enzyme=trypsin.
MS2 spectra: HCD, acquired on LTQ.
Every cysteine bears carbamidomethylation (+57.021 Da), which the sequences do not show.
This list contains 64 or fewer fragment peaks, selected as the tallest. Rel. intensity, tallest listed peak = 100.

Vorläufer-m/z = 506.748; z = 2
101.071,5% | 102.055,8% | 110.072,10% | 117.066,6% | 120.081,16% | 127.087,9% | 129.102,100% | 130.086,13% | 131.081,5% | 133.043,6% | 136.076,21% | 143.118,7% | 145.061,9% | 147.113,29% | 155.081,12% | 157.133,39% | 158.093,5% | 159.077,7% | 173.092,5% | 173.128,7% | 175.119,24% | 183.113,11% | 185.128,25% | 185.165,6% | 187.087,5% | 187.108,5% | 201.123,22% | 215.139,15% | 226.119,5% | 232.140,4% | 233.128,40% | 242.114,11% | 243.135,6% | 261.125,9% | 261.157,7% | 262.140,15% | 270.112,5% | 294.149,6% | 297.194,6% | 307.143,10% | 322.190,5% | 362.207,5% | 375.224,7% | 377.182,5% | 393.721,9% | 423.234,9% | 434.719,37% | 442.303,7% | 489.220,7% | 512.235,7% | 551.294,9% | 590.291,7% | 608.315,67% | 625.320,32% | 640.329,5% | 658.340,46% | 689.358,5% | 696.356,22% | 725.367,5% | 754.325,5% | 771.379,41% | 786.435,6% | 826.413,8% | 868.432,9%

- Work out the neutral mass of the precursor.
  Applying (m/z − 1.00728) × 2 yields 1011.481 Da.

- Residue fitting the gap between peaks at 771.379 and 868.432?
  The two peaks differ by 97.053; this matches proline (P), residue mass 97.053.

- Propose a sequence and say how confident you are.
  1. SGPYGQTFR - firm

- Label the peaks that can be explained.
    101.071 Q immonium
  117.066 a2
  120.081 F immonium
  136.076 Y immonium
  145.061 b2
  158.093 y1-NH3
  175.119 y1
  242.114 b3
  322.190 y2
  377.182 int. QTF
  423.234 y3
  434.719 y7^2+
  551.294 y4
  608.315 y5
  771.379 y6
  868.432 y7

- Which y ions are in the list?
  y1, y2, y3, y4, y5, y6 and y7.

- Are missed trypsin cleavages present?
  It has none.